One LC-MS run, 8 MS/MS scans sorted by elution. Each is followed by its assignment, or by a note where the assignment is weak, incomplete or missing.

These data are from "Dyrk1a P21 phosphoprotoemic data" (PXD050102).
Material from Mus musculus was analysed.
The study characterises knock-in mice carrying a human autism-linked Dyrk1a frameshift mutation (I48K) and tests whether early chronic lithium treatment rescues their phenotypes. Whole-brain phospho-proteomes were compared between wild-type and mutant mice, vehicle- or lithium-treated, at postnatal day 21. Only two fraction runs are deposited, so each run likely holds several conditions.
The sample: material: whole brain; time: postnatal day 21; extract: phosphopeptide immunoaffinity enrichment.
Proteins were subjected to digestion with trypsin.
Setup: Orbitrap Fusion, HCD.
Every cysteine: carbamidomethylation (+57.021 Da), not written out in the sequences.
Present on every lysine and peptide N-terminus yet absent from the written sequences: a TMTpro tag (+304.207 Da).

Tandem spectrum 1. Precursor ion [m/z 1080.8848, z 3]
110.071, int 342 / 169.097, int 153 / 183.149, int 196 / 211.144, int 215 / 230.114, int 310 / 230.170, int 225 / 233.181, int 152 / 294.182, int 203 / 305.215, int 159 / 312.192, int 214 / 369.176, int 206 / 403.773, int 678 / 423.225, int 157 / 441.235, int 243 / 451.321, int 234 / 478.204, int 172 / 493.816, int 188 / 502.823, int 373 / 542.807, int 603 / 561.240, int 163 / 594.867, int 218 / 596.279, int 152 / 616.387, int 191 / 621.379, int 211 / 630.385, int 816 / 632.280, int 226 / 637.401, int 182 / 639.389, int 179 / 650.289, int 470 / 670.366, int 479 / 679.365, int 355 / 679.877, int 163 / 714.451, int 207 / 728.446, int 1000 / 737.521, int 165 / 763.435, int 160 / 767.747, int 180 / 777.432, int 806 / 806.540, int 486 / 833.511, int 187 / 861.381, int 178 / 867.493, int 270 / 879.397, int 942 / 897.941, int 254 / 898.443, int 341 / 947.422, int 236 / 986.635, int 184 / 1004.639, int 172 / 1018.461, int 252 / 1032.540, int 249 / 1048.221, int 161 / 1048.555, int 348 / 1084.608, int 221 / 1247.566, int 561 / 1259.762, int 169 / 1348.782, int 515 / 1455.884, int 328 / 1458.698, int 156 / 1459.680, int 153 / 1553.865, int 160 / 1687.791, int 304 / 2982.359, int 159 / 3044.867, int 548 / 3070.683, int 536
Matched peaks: 451.321 is y1 +K, 637.401 is y2 +W, 867.493 is y4 +TE, 1348.782 is y9, 763.435 is b4, 1032.540 is b7-H3PO4, 897.941 is b14-H3PO4²⁺, 1048.221 is precursor-H3PO4³⁺, 110.071 is imm. H, 305.215 is cleaved tag, 898.443 is b14-H3PO4²⁺ 13C, 1048.555 is precursor-H3PO4³⁺ 13C
Top hit: RQSST(ph)ADAPEAQHEPGITITEWK
Confidence in the match: about even, 50%
Alternative assignments: RQSS(ph)TADAPEAQHEPGITITEWK (less likely, 20%); RQS(ph)STADAPEAQHEPGITITEWK (less likely, 20%)

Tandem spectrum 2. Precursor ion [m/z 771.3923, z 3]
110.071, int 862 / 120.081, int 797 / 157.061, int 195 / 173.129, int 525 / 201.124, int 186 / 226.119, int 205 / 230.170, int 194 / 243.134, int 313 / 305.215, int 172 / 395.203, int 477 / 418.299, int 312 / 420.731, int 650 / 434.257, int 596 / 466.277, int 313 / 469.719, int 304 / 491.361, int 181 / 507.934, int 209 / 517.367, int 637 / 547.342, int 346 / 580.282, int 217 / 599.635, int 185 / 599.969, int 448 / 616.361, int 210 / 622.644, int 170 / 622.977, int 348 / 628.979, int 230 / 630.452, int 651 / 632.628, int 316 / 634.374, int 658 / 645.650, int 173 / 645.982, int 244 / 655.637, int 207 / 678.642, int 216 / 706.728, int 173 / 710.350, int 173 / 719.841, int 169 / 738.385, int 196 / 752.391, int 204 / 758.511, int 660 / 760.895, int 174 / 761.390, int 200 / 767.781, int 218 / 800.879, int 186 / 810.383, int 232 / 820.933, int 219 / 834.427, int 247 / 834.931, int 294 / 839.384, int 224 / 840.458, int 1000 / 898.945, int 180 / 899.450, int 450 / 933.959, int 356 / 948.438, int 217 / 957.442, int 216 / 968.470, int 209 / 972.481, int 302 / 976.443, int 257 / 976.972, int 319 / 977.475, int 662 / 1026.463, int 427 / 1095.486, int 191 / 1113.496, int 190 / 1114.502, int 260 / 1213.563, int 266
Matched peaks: 395.203 is y3 +GYR, 710.350 is y6 +TVD, 839.384 is y7 +E, 976.443 is y8 +H, 418.299 is b1 +L, 517.367 is b2 +V, 630.452 is b3 +L, 758.511 is b4 +Q, 898.945 is y16-H3PO4²⁺, 110.071 is imm. H, 305.215 is cleaved tag
Top hit: LVLQPQSS(ph)VHETVDGYR
Confidence in the match: about even, 60%
Alternative assignments: LVLQPQS(ph)SVHETVDGYR (less likely, 35%)

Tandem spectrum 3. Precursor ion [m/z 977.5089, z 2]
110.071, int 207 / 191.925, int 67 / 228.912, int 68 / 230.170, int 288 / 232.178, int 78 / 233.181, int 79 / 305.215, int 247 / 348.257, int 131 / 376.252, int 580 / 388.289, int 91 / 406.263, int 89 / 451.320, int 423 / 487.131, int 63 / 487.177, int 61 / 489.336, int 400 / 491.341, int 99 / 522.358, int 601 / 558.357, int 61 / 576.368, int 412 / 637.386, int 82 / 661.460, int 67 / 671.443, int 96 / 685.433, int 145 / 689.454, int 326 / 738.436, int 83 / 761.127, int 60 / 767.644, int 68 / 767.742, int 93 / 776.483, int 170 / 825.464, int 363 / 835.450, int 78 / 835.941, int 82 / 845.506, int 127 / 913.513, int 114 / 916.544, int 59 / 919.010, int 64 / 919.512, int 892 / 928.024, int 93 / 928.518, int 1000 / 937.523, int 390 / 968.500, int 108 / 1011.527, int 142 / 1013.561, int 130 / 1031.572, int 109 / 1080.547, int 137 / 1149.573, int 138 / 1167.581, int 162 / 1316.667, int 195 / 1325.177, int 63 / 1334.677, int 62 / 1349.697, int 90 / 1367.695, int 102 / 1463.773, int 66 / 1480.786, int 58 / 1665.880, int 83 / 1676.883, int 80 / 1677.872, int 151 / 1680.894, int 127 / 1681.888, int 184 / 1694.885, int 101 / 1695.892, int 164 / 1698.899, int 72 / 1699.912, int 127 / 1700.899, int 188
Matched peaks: 451.320 is y1 +K, 522.358 is y2 +A, 637.386 is y3 +D, 738.436 is y4 +T, 825.464 is y5 +S, 1011.527 is y7 +AD, 376.252 is b1 +A, 489.336 is b2 +L, 576.368 is b3 +S, 689.454 is b4 +L, 776.483 is b5 +S, 1080.547 is y8-H3PO4, 1167.581 is y9-H3PO4, 1367.695 is y11-H3PO4, 1480.786 is y12-H3PO4, 558.357 is b3-H2O, 671.443 is b4-H2O, 845.506 is b6-H3PO4, 916.544 is b7-H3PO4, 1031.572 is b8-H3PO4, 1334.677 is b11-H3PO4, 348.257 is a1, 661.460 is a4, 928.518 is precursor-H3PO4²⁺, 968.500 is precursor-H2O²⁺, 305.215 is cleaved tag
Top hit: ALSLSS(ph)ADSTDAK
Confidence in the match: almost certain, 99%

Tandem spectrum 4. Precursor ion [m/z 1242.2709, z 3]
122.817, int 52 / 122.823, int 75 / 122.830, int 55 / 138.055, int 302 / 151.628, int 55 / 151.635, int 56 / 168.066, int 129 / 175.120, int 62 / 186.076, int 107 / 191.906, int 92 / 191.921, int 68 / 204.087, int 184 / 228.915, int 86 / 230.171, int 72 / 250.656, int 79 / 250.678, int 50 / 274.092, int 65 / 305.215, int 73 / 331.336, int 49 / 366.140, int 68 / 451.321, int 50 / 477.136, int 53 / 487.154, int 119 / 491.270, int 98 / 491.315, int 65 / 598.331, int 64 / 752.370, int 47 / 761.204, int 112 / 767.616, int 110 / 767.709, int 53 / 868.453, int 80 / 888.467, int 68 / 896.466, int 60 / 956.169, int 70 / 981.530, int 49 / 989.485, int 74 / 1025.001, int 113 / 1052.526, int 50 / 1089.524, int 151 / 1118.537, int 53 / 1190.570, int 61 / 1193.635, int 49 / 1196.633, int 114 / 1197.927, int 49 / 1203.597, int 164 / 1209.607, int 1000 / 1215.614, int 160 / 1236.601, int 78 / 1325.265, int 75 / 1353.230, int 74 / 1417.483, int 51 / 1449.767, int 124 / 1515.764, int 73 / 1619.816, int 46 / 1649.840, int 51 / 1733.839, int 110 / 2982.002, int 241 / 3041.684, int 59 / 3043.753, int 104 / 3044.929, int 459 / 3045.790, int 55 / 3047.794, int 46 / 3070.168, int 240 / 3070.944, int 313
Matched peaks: 175.120 is y1 +R, 868.453 is y8, 981.530 is y9 +L, 491.270 is y9²⁺, 1196.633 is y12 +GSA, 1449.767 is y15 +GPV, 1649.840 is y17 +AE, 1052.526 is b6, 752.370 is b11²⁺, 598.331 is b3-H3PO4, 896.466 is b15-H3PO4²⁺, 989.485 is b17-H3PO4²⁺, 1025.001 is b18-H3PO4²⁺, 1089.524 is b19-H3PO4²⁺, 1209.607 is precursor-H3PO4³⁺, 1236.601 is precursor-NH3³⁺, 305.215 is cleaved tag
Top hit: S(ph)HSLSRPGPAEGEAEGEAEGPVGSALGSYATLTR
Confidence in the match: about even, 50%
Alternative assignments: SHS(ph)LSRPGPAEGEAEGEAEGPVGSALGSYATLTR (less likely, 25%); SHSLS(ph)RPGPAEGEAEGEAEGPVGSALGSYATLTR (less likely, 10%)

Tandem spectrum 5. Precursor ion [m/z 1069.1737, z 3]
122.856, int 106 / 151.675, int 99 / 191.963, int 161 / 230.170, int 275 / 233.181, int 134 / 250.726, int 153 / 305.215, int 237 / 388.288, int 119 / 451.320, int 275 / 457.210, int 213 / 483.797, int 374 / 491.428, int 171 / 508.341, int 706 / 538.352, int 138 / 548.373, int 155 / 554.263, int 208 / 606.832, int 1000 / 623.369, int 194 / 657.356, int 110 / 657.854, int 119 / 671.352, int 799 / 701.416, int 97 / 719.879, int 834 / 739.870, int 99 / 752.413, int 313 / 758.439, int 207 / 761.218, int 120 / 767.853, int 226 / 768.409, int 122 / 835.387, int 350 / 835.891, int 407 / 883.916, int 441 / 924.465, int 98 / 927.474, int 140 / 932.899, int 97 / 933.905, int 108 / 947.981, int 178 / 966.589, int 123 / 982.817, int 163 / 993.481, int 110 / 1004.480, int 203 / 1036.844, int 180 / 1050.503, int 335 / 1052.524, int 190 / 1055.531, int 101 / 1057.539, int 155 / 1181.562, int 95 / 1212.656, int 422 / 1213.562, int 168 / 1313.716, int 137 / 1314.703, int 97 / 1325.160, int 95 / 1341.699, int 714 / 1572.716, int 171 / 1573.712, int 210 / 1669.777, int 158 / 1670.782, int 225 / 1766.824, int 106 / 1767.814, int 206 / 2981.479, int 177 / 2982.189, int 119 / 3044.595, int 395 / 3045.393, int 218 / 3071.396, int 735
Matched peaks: 451.320 is y1 +K, 508.341 is y2 +G, 623.369 is y3 +D, 752.413 is y4 +E, 924.465 is y6 +GD, 932.899 is y14²⁺, 966.589 is b3 +KND, 483.797 is b3²⁺, 1212.656 is b5 +MD, 606.832 is b5²⁺, 1341.699 is b6 +E, 671.352 is b6²⁺, 719.879 is b7²⁺ +P, 768.409 is b8²⁺ +P, 947.981 is b11²⁺ +PFD, 993.481 is y7-H3PO4, 1050.503 is y8-H3PO4, 1213.562 is y9-H3PO4, 1572.716 is y12-H3PO4, 1669.777 is y13-H3PO4, 835.387 is y13-H3PO4²⁺, 1766.824 is y14-H3PO4, 883.916 is y14-H3PO4²⁺, 457.210 is int PPFD, 554.263 is int PPPFD, 305.215 is cleaved tag, 835.891 is y13-H3PO4²⁺ 13C, 1573.712 is y12-H3PO4 13C, 1670.782 is y13-H3PO4 13C, 1767.814 is y14-H3PO4 13C
Top hit: KNDMDEPPPFDYGS(ph)GDEDGK
Confidence in the match: almost certain, 99%

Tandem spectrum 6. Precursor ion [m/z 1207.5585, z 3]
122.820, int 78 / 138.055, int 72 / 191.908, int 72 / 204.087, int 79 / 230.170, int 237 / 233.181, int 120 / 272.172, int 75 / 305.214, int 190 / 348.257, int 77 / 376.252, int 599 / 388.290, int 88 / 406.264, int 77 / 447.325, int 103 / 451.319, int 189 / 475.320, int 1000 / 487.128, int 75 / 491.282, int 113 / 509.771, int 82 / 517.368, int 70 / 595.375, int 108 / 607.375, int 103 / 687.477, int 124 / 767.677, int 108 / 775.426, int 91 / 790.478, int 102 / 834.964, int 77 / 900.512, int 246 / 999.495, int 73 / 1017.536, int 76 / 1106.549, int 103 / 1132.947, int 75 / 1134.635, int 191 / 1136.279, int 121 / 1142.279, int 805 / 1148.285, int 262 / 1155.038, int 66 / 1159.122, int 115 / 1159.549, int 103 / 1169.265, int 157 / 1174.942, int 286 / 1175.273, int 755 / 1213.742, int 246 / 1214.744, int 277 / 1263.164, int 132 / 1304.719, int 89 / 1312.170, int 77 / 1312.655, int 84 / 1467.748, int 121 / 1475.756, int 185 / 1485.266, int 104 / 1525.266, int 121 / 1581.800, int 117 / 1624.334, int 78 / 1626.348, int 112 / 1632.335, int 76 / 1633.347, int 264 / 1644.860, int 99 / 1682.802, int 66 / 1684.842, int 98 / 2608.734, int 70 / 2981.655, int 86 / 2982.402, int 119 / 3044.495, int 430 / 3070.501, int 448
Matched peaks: 451.319 is y1 +K, 790.478 is y4 +PQN, 1159.549 is y7 +SDS(ph), 775.426 is b5, 1017.536 is b7 +NQ, 305.214 is cleaved tag
Top hit: NADAVNQMAVCPGIAADSPSSTSDS(ph)PQNK
Confidence in the match: about even, 45%
Alternative assignments: NADAVNQMAVCPGIAADSPSSTS(ph)DSPQNK (less likely, 5%)

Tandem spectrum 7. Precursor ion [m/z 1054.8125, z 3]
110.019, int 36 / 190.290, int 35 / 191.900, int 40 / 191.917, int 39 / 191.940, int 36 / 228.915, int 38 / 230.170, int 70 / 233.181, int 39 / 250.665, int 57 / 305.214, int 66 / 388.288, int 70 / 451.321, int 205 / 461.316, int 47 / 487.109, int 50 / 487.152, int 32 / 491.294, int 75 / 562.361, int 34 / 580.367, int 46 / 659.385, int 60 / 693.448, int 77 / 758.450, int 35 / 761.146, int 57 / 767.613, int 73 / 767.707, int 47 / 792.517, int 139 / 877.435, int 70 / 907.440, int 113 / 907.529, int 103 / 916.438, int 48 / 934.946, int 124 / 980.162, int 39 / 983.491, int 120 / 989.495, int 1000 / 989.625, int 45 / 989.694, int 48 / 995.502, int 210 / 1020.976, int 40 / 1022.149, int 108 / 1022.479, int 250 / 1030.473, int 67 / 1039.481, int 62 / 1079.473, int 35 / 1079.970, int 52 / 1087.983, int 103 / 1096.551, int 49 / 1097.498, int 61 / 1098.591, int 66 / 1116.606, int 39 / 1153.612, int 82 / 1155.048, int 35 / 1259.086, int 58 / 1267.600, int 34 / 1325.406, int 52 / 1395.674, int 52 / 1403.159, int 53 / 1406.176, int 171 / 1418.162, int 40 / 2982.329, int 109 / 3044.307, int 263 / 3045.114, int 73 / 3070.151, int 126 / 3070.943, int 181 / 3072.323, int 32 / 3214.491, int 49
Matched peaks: 451.321 is y1 +K, 580.367 is y2 +E, 693.448 is y3 +L, 792.517 is y4 +V, 1153.612 is y7 +MDD, 877.435 is y12²⁺, 934.946 is y13²⁺ +D, 1020.976 is y15²⁺ +GD, 461.316 is b1 +R, 659.385 is b3-H3PO4, 758.450 is b4-H3PO4, 562.361 is a2, 1022.149 is precursor-H3PO4³⁺, 305.214 is cleaved tag, 1022.479 is precursor-H3PO4³⁺ 13C
Top hit: RES(ph)VVS(ph)GDDRAEEDMDDVLEK
Confidence in the match: almost certain, 99%

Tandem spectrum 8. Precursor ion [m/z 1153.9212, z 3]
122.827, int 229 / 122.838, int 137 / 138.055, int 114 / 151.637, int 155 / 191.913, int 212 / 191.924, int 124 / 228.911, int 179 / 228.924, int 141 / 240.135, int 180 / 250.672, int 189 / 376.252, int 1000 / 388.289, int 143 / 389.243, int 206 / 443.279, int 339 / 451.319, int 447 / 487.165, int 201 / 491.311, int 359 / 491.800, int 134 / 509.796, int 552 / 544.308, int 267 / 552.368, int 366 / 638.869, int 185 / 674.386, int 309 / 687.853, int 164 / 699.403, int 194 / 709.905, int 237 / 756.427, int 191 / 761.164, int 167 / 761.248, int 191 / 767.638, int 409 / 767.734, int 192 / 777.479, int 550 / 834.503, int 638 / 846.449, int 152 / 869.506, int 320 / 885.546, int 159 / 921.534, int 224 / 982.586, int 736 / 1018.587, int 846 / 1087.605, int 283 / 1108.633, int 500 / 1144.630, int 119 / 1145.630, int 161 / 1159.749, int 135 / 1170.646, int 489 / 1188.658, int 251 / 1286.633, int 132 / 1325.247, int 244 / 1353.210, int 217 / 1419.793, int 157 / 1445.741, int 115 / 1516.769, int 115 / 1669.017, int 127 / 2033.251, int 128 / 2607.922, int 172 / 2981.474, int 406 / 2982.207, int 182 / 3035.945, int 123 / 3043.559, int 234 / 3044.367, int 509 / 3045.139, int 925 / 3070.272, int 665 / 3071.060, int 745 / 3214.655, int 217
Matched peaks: 451.319 is y1 +K, 552.368 is y2 +T, 777.479 is y4 +PQ, 389.243 is y4²⁺, 834.503 is y5 +G, 921.534 is y6 +S, 1018.587 is y7 +P, 509.796 is y7²⁺, 1286.633 is y9 +TS(ph), 376.252 is b1 +A, 699.403 is b4 +PPE, 756.427 is b5 +G, 869.506 is b6 +L, 982.586 is b7 +L, 1445.741 is b12, 1516.769 is b13 +A, 1087.605 is y8-H3PO4, 544.308 is y8-H3PO4²⁺, 1188.658 is y9-H3PO4, 1108.633 is b9-H3PO4, 240.135 is int PAA
Top hit: APPEGLLGS(ph)PAAASGESALLTS(ph)PSGPQTK
Confidence in the match: almost certain, 98%